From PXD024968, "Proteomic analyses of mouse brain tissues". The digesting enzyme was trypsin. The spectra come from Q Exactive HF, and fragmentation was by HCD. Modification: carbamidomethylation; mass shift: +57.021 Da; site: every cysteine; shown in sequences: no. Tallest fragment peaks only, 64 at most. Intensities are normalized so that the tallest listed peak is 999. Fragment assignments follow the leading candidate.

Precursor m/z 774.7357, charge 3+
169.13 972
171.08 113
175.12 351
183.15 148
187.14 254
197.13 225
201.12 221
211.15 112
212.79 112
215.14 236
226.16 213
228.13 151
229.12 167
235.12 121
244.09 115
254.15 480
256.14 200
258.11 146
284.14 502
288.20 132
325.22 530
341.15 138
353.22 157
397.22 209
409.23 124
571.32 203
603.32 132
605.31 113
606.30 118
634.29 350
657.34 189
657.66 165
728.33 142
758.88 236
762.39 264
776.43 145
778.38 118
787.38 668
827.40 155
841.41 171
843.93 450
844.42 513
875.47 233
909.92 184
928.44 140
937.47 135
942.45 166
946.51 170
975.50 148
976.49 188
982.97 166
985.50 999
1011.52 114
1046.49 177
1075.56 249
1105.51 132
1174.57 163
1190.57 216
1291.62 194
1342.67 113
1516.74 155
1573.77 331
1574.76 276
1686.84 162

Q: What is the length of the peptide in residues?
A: Number of residues: 21.

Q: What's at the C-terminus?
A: Arginine, R.

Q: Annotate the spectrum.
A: {"y17++": 985.50, "internal-PV-CO": 169.13, "y14++": 787.38, "a4": 325.22, "y15++ 13C": 844.42, "internal-PW": 284.14, "b3": 254.15, "y15++": 843.93, "y1": 175.12, "y5": 634.29, "y14": 1573.77, "y6": 762.39, "y9": 1075.56, "y13++": 758.88, "y7": 875.47, "internal-PV": 197.13, "y10": 1190.57, "a3": 226.16, "internal-PWL": 397.22, "internal-PW-CO": 256.14, "y11": 1291.62, "y17-H2O++": 976.49, "y8": 946.51, "y15": 1686.84, "b4": 353.22, "y13": 1516.74, "y16-NH3++": 928.44, "y14-H2O++": 778.38}

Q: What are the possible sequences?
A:
1) VGPVPWLGPQTDEAIKGLCER (very strong, 98%)